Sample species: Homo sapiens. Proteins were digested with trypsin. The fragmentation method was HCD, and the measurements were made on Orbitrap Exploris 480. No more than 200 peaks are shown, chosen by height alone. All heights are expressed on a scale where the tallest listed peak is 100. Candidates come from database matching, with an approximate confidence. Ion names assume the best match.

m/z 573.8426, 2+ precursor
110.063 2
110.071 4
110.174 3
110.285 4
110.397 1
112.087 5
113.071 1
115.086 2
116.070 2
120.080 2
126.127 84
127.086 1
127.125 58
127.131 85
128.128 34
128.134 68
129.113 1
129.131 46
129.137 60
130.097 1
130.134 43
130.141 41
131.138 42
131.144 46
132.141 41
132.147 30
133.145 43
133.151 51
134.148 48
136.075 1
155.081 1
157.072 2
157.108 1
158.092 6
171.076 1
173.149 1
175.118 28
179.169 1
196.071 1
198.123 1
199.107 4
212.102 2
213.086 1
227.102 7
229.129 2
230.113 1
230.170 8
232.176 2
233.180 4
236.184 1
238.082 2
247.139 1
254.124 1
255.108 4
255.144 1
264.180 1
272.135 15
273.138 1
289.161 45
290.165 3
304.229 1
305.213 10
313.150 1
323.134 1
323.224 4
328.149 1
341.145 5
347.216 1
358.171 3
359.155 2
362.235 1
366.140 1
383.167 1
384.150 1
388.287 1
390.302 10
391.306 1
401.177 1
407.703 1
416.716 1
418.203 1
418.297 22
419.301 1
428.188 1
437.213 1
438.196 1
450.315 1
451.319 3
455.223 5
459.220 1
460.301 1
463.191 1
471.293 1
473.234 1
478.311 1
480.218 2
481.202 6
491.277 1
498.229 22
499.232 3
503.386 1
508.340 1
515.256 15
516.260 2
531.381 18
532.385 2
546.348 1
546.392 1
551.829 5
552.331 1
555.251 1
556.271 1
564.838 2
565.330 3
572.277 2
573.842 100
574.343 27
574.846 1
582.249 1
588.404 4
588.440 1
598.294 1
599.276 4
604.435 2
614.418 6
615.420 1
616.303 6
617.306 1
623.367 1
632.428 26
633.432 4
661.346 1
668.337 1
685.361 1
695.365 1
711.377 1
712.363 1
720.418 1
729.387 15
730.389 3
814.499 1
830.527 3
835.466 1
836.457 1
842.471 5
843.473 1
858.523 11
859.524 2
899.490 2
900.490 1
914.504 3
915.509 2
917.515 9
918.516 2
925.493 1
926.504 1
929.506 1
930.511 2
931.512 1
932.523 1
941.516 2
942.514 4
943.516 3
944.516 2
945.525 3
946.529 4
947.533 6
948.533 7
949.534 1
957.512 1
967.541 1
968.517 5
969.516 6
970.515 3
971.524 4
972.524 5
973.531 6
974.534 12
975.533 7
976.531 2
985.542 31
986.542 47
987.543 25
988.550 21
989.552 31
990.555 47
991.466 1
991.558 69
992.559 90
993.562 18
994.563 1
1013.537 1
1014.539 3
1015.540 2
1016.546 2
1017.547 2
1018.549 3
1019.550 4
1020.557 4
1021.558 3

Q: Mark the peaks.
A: 175.118: y1, 289.161: y2, 418.203: y3, 515.256: y4, 616.303: y5, 729.387: y6, 418.297: b1, 531.381: b2, 632.428: b3, 858.523: b5, 157.108: y1-18, 158.092: y1-17, 272.135: y2-17, 401.177: y3-17, 498.229: y4-17, 598.294: y5-18, 599.276: y5-17, 711.377: y6-18, 712.363: y6-17, 614.418: b3-18, 390.302: a1, 503.386: a2, 604.435: a3, 830.527: a5, 564.838: p-18(2+), 565.330: p-17(2+), 573.842: p(2+), 323.134: int. PEN-18, 328.149: int. TPE, 341.145: int. PEN, 112.087: immonium R-17, 129.113: immonium R, 305.213: tag ion, 126.127: tag reporter, 127.125: tag reporter, 127.131: tag reporter, 128.128: tag reporter, 128.134: tag reporter, 129.131: tag reporter, 129.137: tag reporter, 130.134: tag reporter, 130.141: tag reporter, 131.138: tag reporter, 131.144: tag reporter, 132.141: tag reporter, 132.147: tag reporter, 133.145: tag reporter, 133.151: tag reporter, 134.148: tag reporter, 273.138: y2-17 iso1, 290.165: y2 iso1, 391.306: a1 iso1, 419.301: b1 iso1, 499.232: y4-17 iso1, 516.260: y4 iso1, 532.385: b2 iso1, 574.343: p(2+) iso1, 574.846: p(2+) iso2, 615.420: b3-18 iso1, 617.306: y5 iso1, 633.432: b3 iso1, 730.389: y6 iso1, 859.524: b5 iso1

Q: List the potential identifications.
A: (+304.21)-ILTPENR 99%

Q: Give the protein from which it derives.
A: EGF-containing fibulin-like extracellular matrix protein 1 (EFEMP1, Q12805), residues 370 to 376; it is shared, with other genes numbering 1.

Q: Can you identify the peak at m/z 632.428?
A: m/z 632.428: b3, the first 3 residues (ILT), charge 1+.

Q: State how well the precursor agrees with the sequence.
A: Against the calculated m/z of 573.8437, the error is -2.0 ppm.

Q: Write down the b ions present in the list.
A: b1, b2, b3 and b5.